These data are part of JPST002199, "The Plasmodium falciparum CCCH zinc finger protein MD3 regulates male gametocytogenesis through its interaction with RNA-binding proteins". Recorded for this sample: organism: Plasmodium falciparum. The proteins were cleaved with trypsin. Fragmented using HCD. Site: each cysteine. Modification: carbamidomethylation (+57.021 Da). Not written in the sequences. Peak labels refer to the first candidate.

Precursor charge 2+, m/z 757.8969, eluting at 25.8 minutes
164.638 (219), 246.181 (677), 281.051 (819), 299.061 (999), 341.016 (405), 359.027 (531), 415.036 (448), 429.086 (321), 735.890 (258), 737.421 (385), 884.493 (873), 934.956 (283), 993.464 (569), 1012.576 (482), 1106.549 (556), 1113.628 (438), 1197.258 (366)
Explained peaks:
246.18 → y2
737.42 → y6
884.49 → y7
993.46 → b9
1012.58 → y8
1106.55 → b10
1113.63 → y9
Proposed sequence: ATNDTKFTNLYVK
How sure: high
Precursor mass error: +1.0 ppm; Matched intensity: 46%; Bonds covered: 7 of 12; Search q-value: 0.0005; Observed mass: 1513.779 Da